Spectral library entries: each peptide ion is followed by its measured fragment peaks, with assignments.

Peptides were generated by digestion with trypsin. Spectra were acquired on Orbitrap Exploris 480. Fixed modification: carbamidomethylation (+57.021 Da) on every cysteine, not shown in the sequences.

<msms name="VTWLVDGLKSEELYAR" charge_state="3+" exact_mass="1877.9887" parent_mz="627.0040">
<Mz>101.071 102.055 110.071 115.087 120.081 128.107 129.102 130.065 132.080 133.043 136.076 157.133 159.091 166.061 170.060 173.128 175.118 183.149 185.129 185.165 187.108 201.124 211.144 234.125 240.134 249.160 251.150 255.148 260.139 260.196 272.123 272.175 288.135 289.134 300.171 339.204 369.192 488.785 498.261 522.307 583.312 637.368 638.378 640.832 651.345 690.361 719.326 746.901 765.426 766.424 767.406 780.379 839.944 847.397 867.418 879.512 888.492 890.469 975.556 976.567 995.516 1165.621 1280.647 1379.721</Mz>
<ab>14 25 18 8 40 17 100 13 9 26 66 55 79 8 9 34 17 26 11 9 8 23 13 11 15 24 20 9 14 9 11 28 16 10 11 8 9 15 10 9 15 9 9 17 11 34 12 36 22 27 11 12 25 10 54 8 9 12 13 47 28 15 17 15</ab>
<label>"" "imm. E" "" "" "" "" "" "" "" "" "imm. Y" "" "imm. W" "" "" "a2" "y1" "" "" "" "" "b2" "" "" "" "" "" "" "internal-TW-CO" "" "internal-VDG" "internal-WL-CO" "internal-TW" "" "internal-WL" "" "b3-H2O" "" "y8²⁺" "y4" "y10²⁺" "" "" "y11²⁺" "y5" "y12²⁺" "" "y13²⁺" "" "" "" "y6" "y14²⁺" "" "y7" "" "" "y15²⁺" "" "" "y8" "y10" "y11" "y12"</label>
</msms>
Match probability: 99%

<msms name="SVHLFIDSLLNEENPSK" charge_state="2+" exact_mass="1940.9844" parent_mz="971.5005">
<Mz>110.071 120.081 129.102 136.076 138.066 147.112 159.112 175.119 223.155 226.118 227.101 234.145 251.150 265.129 306.156 313.187 324.166 331.197 340.186 378.214 380.207 391.232 398.219 409.255 428.215 435.272 437.250 445.241 556.333 566.307 574.283 584.320 626.330 644.339 661.371 697.404 703.324 800.348 812.428 817.368 869.443 878.448 881.455 899.465 930.451 939.524 953.504 954.471 994.536 1012.545 1043.535 1044.512 1125.635 1130.566 1228.562 1245.598 1358.679 1368.699 1487.715 1488.737 1497.761 1505.747 1611.807 1618.832</Mz>
<ab>46 4 7 4 3 5 4 8 12 3 5 5 23 3 24 4 100 34 4 4 5 3 6 9 4 6 45 14 5 3 8 27 5 11 5 10 6 3 8 15 3 17 4 5 12 3 3 5 8 5 6 3 6 19 3 29 27 3 3 3 3 42 4 18</ab>
<label>"imm. H" "imm. F" "y1-H2O" "" "" "y1" "a2" "" "internal-HL-CO" "" "" "y2" "internal-HL" "" "b3-H2O" "y3-H2O" "b3" "y3" "" "" "" "" "internal-HLF" "a4" "y4-NH3" "" "b4" "y4" "" "b5-H2O" "y5" "b5" "" "" "" "b6" "y6" "y7-NH3" "b7" "y7" "y15-H2O²⁺" "y15²⁺" "b8-H2O" "b8" "y8" "" "" "" "b9-H2O" "b9" "y9" "" "b10" "y10" "y11-NH3" "y11" "y12" "" "" "" "b13" "y13" "b14" "y14"</label>
</msms>
Match probability: 99%

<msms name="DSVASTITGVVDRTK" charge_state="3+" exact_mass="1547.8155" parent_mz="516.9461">
<Mz>102.055 110.072 115.050 115.087 120.082 129.103 130.050 130.087 136.076 143.119 147.113 156.077 157.061 159.077 159.114 169.135 171.113 175.072 185.057 187.109 187.145 189.088 197.129 199.181 203.067 215.140 224.104 226.120 226.260 242.114 256.129 258.146 260.125 284.125 284.163 302.137 345.217 355.199 371.196 373.169 387.729 403.220 404.263 438.252 494.794 507.265 519.292 536.316 545.318 579.830 588.834 615.344 618.360 624.353 646.353 717.430 747.408 774.449 857.491 858.473 875.496 988.586 1089.626 1176.649</Mz>
<ab>10 7 6 4 6 28 14 8 10 9 15 8 5 6 12 7 11 41 6 5 18 6 7 7 31 13 6 8 9 25 12 4 5 28 9 7 4 8 5 5 5 4 13 19 9 4 11 10 7 4 18 6 33 27 4 9 6 66 6 5 100 16 4 5</ab>
<label>"" "" "" "" "" "y1-H2O" "" "y1-NH3" "" "internal-VA-CO" "y1" "" "" "internal-AS" "internal-SV-CO" "" "internal-VA" "a2" "b2-H2O" "internal-SV" "internal-TI-CO" "internal-ST" "internal-TI-H2O" "" "b2" "internal-TI" "" "" "" "internal-AST-H2O" "" "internal-SVA" "internal-AST" "b3-H2O" "" "b3" "" "" "internal-GVVD" "b4" "y7²⁺" "internal-STIT" "y3" "y8²⁺" "y9²⁺" "" "y4" "y10-H2O²⁺" "y10²⁺" "y11-H2O²⁺" "y11²⁺" "y12-H2O²⁺" "y5" "y12²⁺" "" "y6" "" "y7" "y8-H2O" "y8-NH3" "y8" "y9" "y10" ""</label>
</msms>
Match probability: 99%

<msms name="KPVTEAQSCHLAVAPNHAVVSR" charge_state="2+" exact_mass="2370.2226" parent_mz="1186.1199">
<Mz>129.102 138.054 175.119 262.151 307.212 325.223 361.220 426.270 460.289 531.323 555.313 626.350 668.384 754.410 841.441 879.478 909.467 950.515 973.990 1001.477 1002.469 1006.521 1024.508 1049.582 1050.587 1074.047 1120.620 1121.624 1122.583 1123.067 1138.538 1139.532 1141.115 1156.604 1164.616 1165.098 1168.614 1169.104 1177.611 1178.109 1188.095 1223.616 1224.620 1233.706 1234.710 1235.698 1251.612 1252.611 1322.646 1323.650 1370.765 1371.763 1421.721 1422.724 1492.762 1493.760 1530.802 1531.794 1617.833 1618.829 1746.902 1747.860 1817.917 2048.005</Mz>
<ab>4 5 14 12 5 8 11 4 8 11 10 13 7 13 8 62 7 54 4 8 9 5 22 21 22 10 36 41 45 25 10 12 5 4 6 5 5 14 59 100 23 4 6 17 21 7 14 19 10 16 12 20 18 28 11 26 5 11 9 21 10 6 11 4</ab>
<label>"" "" "y1" "y2" "b3-H2O" "b3" "y3" "b4" "y4" "y5" "b5" "b6" "y6" "b7" "b8" "y8" "" "y9" "" "b9" "" "" "" "y10" "y10 isotope" "" "y11" "y11 isotope" "" "" "b10" "b10 isotope" "" "" "" "" "" "" "precursor-NH3²⁺" "precursor-NH3²⁺ isotope" "" "a11" "a11 isotope" "y12" "y12 isotope" "" "b11" "b11 isotope" "b12" "b12 isotope" "y13" "" "b13" "b13 isotope" "b14" "" "y14" "" "y15" "" "" "" "" ""</label>
</msms>
Match probability: 99%